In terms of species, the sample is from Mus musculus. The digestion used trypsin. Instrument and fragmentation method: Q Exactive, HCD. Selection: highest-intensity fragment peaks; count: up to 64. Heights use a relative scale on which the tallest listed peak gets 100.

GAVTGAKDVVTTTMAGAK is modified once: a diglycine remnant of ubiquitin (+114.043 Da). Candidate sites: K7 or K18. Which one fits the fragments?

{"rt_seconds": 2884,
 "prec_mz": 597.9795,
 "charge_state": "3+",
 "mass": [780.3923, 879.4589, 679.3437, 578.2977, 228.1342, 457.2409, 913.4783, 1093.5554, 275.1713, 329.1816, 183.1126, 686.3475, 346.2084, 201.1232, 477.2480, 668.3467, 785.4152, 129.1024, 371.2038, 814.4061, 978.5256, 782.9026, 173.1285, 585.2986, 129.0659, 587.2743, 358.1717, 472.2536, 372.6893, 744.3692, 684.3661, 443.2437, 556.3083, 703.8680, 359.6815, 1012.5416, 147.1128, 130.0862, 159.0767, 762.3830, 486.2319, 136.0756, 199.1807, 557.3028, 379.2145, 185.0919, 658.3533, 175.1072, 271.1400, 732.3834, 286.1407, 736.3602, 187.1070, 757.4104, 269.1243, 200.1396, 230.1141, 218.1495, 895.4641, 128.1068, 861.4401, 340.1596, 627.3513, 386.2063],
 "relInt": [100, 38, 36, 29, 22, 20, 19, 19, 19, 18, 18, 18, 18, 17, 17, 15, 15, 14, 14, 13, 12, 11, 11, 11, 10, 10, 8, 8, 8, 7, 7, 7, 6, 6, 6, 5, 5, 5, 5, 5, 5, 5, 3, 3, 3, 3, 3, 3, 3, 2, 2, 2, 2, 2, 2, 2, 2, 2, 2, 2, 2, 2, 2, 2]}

y7+ at 679.3437, y8+ at 780.3923 and y9+ at 879.4589 can be explained by K7 but not by K18. The site is K7: GAVTGAK[GG]DVVTTTMAGAK.

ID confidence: near certain, 99%
Fragment annotation: 129.0659 [b2+] | 129.1024 [y1-H2O+] | 130.0862 [y1-NH3+] | 147.1128 [y1+] | 159.0767 [int(TG)] | 200.1396 [a3+] | 201.1232 [y2-NH3+] | 218.1495 [y2+] | 228.1342 [b3+] | 230.1141 [int(TGA)] | 275.1713 [y3+] | 329.1816 [b4+] | 346.2084 [y4+] | 358.1717 [int(K[GG]D)] | 371.2038 [int(GAK[GG])] | 386.2063 [b5+] | 457.2409 [b6+] | 472.2536 [int(TGAK[GG])] | 477.2480 [y5+] | 486.2319 [int(GAK[GG]D)] | 556.3083 [int(K[GG]DVV)] | 557.3028 [b11++] | 578.2977 [y6+] | 668.3467 [y12++] | 679.3437 [y7+] | 703.8680 [y13++] | 732.3834 [y14++] | 762.3830 [y8-H2O+] | 780.3923 [y8+] | 782.9026 [y15++] | 814.4061 [b8+] | 879.4589 [y9+] | 895.4641 [b9-H2O+] | 913.4783 [b9+] | 978.5256 [y10+] | 1012.5416 [b10+] | 1093.5554 [y11+]